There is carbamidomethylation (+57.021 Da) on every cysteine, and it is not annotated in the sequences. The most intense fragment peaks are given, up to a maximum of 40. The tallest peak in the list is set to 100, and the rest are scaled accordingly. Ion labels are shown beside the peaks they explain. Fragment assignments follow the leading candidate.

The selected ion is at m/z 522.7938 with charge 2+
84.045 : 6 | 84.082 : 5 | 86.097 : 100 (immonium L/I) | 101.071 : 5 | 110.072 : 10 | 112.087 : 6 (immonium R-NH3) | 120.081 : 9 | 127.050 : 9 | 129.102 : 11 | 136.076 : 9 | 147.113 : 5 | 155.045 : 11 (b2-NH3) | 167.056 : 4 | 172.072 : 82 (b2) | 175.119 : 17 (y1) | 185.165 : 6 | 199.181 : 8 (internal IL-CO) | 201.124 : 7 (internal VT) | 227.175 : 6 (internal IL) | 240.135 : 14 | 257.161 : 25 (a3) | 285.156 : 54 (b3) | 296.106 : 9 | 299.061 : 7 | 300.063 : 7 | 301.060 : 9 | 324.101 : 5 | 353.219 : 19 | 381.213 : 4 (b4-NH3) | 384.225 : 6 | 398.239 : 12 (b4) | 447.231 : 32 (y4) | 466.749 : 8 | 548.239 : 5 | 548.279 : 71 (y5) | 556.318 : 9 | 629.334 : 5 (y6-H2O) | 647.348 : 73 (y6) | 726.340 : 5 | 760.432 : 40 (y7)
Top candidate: GNILVTGTNR
How sure: 99%
Alternatives: none close
Formula: C43H77N15O15 | Mass error: +0.7 ppm | Explained intensity: 75% | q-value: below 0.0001 | From protein: C-factor (zgc:158868, A0A8P4FXY7) | Protein's organism: Dicentrarchus labrax

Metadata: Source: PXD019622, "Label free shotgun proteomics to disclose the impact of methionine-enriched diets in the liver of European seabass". The sample was obtained from Dicentrarchus labrax. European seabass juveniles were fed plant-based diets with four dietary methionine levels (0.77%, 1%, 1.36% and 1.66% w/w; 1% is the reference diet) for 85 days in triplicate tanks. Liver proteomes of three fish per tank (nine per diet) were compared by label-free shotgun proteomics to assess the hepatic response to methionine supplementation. Recorded for this sample: material: liver; time: 85 days of feeding. Protease for the digest: trypsin. Instrument used: Q Exactive.